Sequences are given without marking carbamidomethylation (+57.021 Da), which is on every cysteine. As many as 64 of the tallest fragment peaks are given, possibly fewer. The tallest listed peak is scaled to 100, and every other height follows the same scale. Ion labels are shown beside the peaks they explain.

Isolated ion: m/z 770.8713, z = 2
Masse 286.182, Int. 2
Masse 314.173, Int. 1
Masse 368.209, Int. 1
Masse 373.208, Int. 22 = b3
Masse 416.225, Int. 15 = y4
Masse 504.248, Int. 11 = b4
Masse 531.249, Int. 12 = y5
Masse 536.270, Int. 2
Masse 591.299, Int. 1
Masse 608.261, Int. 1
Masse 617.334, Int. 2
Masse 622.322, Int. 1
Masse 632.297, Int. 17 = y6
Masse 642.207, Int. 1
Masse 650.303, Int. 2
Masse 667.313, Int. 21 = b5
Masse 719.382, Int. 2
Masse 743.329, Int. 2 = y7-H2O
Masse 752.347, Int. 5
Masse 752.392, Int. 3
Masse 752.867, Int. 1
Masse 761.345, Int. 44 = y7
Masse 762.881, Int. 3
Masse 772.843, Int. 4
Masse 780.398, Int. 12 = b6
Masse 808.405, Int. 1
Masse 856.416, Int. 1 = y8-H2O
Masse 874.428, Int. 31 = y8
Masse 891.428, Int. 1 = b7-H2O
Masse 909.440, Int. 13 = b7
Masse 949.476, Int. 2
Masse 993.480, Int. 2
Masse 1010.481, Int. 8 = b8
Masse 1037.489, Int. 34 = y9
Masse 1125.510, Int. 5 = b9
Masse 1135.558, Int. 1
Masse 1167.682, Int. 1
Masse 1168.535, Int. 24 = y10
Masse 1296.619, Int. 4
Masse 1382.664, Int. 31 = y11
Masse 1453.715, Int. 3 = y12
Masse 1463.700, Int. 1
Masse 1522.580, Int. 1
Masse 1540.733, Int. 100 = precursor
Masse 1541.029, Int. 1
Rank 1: SAK[+86.0368]MYLETDPSGR
Match confidence: 0.90
Modifications: hydroxyisobutyrylation on K3
Calculated monoisotopic mass: 1539.7239 Da
Precursor mass error: +2.7 ppm
Explained intensity: 90%
Bonds covered: 9 of 12
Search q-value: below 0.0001
Protein: Scinderin (Scin, Q60604)
Measured neutral mass: 1539.728 Da
Residues whose order the peaks leave open: P10-R13

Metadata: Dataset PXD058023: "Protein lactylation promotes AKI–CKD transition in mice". In terms of species, the sample is from Mus musculus. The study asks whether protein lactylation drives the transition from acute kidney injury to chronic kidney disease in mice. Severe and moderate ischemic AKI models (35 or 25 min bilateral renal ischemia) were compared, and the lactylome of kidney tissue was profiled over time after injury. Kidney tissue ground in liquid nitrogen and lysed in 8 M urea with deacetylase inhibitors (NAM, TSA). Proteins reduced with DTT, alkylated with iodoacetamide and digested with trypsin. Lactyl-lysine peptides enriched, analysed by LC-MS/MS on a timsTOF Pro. Experimental condition: material: kidney. The digest was prepared with trypsin. Instrument for these spectra: timsTOF Pro. Peaks come from MaxQuant's processed lists, in which most multiply charged fragments are given as 1+.